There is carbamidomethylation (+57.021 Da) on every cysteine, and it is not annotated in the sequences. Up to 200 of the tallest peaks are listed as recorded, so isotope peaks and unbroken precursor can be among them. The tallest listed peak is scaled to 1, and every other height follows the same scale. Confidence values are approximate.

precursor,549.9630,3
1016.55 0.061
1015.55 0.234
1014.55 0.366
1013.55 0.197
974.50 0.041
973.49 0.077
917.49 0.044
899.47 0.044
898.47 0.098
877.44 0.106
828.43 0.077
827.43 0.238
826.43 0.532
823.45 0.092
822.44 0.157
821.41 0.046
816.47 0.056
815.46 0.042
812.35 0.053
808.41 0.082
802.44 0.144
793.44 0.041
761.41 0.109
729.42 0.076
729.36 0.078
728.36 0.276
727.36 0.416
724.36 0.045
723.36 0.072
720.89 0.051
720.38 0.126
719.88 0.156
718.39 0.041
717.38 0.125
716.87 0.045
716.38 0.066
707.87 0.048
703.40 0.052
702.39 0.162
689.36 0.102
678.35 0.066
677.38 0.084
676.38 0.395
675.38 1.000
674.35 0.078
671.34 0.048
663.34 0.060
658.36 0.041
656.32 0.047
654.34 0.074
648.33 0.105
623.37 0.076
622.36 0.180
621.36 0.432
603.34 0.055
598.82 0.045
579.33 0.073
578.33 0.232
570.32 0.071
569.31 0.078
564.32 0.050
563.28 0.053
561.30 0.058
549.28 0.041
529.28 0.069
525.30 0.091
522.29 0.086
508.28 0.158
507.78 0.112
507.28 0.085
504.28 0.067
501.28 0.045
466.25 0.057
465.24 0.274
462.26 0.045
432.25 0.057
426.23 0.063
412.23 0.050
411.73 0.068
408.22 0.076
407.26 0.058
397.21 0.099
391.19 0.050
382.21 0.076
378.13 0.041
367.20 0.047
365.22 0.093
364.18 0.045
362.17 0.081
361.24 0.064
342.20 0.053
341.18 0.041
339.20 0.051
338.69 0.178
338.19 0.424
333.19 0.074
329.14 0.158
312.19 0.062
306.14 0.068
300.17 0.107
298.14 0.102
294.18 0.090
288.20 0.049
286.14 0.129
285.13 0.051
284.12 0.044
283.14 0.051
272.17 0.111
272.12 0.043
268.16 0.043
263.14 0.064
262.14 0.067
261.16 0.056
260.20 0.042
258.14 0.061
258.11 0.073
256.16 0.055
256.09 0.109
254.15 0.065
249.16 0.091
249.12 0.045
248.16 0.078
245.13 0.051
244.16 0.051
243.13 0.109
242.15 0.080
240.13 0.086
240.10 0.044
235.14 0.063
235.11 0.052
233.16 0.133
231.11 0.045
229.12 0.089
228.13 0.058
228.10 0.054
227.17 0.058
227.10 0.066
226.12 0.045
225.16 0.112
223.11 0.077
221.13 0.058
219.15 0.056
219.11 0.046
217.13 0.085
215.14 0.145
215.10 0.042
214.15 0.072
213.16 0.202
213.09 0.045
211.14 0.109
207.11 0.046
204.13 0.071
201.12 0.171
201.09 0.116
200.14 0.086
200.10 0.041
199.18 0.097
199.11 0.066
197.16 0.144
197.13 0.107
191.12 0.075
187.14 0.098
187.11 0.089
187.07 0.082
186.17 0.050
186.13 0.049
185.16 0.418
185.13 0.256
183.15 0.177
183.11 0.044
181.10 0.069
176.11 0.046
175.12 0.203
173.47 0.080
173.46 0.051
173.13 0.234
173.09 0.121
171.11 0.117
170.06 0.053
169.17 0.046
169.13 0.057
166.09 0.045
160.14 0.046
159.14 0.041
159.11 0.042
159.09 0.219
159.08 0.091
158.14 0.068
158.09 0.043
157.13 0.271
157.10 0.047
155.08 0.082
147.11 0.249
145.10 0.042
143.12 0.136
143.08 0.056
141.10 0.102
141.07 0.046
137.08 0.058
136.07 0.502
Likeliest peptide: ATEKPEAVFPLGNFK
ID confidence: very strong, 99%
Close rivals: n/a
Chemical formula: C77H118N18O22
Monoisotopic mass: 1646.8668 Da
Intensity explained: 31%
Backbone bonds with an ion: 11 of 14
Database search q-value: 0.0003
Precursor neutral mass: 1646.867 Da
Order not shown by the fragments: A1-T2, E3-P5
Ions assigned: 147.11 -> y1 +K, 294.18 -> y2 +F, 408.22 -> y3 +N, 465.24 -> y4 +G, 578.33 -> y5 +L, 675.38 -> y6 +P, 338.19 -> y6++, 822.44 -> y7 +F, 411.73 -> y7++, 561.30 -> y10++ +EAV, 173.09 -> b2 +AT, 656.32 -> b6, 727.36 -> b7 +A, 364.18 -> b7++, 826.43 -> b8 +V, 973.49 -> b9 +F, 391.19 -> y3-NH3, 658.36 -> y6-NH3, 155.08 -> b2-H2O, 284.12 -> b3-H2O, 808.41 -> b8-H2O, 145.10 -> a2, 268.16 -> internal-PLG, 298.14 -> internal-PEA, 382.21 -> internal-PLGN, 397.21 -> internal-PEAV, 426.23 -> internal-KPEA, 529.28 -> internal-PLGNF, 338.69 -> y6++ isotope, 339.20 -> y6++ 2nd isotope, 412.23 -> y7++ isotope, 466.25 -> y4 isotope, 579.33 -> y5 isotope, 676.38 -> y6 isotope, 677.38 -> y6 2nd isotope, 728.36 -> b7 isotope, 729.36 -> b7 2nd isotope, 823.45 -> y7 isotope, 827.43 -> b8 isotope, 828.43 -> b8 2nd isotope, 974.50 -> b9 isotope

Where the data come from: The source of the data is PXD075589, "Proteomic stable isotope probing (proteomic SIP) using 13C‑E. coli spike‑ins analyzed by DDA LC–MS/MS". Sample details: organism: mouse gut microbiome with Escherichia coli spike-in; material: feces peptides spiked with E. coli peptides; treatment: 13C-labeled E. coli peptide spike-in; dose: 50 atom% 13C. The proteins were cleaved with trypsin. Spectra from Orbitrap Fusion, fragmentation method HCD.